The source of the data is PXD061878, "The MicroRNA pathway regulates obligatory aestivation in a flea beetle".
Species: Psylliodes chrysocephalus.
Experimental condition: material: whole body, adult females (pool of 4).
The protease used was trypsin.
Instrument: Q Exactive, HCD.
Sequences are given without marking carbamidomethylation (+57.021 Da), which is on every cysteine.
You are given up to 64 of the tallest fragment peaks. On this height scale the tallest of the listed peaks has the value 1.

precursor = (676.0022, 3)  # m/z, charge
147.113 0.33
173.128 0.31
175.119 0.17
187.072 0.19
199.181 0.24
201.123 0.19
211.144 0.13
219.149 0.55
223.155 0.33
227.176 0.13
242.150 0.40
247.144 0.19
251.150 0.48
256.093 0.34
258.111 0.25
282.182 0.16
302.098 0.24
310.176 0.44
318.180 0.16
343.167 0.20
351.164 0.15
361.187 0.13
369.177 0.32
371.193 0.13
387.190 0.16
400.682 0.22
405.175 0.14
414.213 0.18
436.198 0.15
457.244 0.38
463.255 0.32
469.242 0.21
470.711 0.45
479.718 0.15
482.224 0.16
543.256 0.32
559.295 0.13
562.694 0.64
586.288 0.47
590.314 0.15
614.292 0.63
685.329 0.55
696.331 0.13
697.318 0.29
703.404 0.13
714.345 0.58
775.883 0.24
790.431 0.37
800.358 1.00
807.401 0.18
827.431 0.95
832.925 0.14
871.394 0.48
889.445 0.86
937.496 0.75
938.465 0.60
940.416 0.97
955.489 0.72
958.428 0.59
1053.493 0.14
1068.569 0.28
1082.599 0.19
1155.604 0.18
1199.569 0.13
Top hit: HIYEAADASLQLQEFYK
Estimated probability: 0.99
PTMs: none | Backbone bonds with an ion: 15 of 16 | Observed mass: 2024.985 Da | Order taken from the database: H1-I2
Identified fragments: {"y1": 147.113, "internal SL-CO": 173.128, "internal AD": 187.072, "internal SL": 201.123, "a2": 223.155, "internal LQ": 242.150, "b2": 251.150, "internal QE": 258.111, "y2": 310.176, "b6^2": 343.167, "internal LQE": 371.193, "internal DASL": 387.190, "b7^2": 400.682, "internal QEF": 405.175, "b3": 414.213, "b8^2": 436.198, "y3": 457.244, "y7-H2O^2": 469.242, "b9-H2O^2": 470.711, "b9^2": 479.718, "b4": 543.256, "y4": 586.288, "b5": 614.292, "b6": 685.329, "y5-H2O": 696.331, "y5-NH3": 697.318, "y5": 714.345, "b7": 800.358, "y6": 827.431, "b8": 871.394, "y7-NH3": 938.465, "b9-H2O": 940.416, "y7": 955.489, "b9": 958.428, "b10-H2O": 1053.493, "y8": 1068.569, "y9": 1155.604, "b11": 1199.569}
Looks chimeric with: EDGIFSIEVNTK (2+), giving b3 302.098, y5 590.314, y7 790.431, y8 937.496